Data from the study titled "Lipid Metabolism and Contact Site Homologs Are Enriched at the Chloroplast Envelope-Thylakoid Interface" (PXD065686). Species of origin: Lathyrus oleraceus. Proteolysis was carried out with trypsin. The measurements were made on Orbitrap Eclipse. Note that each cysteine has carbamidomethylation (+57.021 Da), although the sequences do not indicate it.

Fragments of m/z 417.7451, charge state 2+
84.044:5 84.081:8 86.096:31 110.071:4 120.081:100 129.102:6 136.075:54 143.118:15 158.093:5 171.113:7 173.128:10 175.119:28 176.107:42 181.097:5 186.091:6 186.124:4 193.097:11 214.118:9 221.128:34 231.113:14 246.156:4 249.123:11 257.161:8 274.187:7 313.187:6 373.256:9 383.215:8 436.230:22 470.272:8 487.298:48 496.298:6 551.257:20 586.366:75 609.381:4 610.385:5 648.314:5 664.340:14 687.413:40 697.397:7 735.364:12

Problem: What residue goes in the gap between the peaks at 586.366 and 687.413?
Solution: gap=101.047; residue=threonine (T); residue mass=101.048

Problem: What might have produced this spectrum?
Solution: FTVNVVR, high

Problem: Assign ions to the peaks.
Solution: 120.08 is F immonium, 158.09 is y1-NH3, 175.12 is y1, 186.12 is internal VN-CO, 214.12 is internal VN, 221.13 is a2, 231.11 is b2-H2O, 249.12 is b2, 257.16 is y2-NH3, 274.19 is y2, 313.19 is internal VNV, 373.26 is y3, 470.27 is y4-NH3, 487.30 is y4, 586.37 is y5, 687.41 is y6